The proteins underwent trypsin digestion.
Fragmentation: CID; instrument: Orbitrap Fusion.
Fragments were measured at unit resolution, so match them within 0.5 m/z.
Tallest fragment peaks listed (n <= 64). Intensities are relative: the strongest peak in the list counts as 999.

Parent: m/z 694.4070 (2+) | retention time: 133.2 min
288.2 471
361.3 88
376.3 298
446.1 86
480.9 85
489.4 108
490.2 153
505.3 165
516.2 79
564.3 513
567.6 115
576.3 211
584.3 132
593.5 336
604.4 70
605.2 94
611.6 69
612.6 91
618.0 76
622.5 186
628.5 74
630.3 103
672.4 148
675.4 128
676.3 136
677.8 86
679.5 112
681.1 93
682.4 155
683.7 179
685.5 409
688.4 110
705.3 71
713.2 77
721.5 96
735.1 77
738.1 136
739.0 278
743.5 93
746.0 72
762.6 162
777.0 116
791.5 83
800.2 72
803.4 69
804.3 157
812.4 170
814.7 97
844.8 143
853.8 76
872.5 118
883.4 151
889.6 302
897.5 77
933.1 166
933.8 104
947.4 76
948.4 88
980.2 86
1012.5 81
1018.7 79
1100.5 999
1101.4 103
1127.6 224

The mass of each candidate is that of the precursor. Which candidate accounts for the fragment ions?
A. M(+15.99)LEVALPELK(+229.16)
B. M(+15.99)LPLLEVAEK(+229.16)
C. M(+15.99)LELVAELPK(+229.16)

Option: B; peptide: M(+15.99)LPLLEVAEK(+229.16). Tally of matched b and y ions: 6 for A, 13 for B and 4 for C.

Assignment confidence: 99%
Assignments: 376.3 -> y1, 505.3 -> y2, 564.3 -> y8++, 576.3 -> y3, 584.3 -> b5, 675.4 -> y4, 685.5 -> precursor-H2O++, 713.2 -> b6, 804.3 -> y5, 812.4 -> b7, 883.4 -> b8, 1012.5 -> b9, 1127.6 -> y8